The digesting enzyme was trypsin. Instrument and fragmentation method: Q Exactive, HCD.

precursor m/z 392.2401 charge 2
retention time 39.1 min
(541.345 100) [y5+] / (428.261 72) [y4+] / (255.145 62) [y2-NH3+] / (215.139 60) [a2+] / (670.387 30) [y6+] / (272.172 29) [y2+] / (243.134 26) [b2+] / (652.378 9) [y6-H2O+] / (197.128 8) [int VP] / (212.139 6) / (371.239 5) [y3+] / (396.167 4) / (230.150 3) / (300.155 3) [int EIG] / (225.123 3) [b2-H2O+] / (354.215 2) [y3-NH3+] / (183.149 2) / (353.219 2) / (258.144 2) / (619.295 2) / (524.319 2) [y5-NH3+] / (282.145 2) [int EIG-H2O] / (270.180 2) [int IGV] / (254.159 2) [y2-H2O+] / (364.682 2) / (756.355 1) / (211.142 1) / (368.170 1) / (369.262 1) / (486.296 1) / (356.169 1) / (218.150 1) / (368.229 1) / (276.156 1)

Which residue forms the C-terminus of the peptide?
Arginine (R).

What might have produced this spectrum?
LEIGVPR, 0.99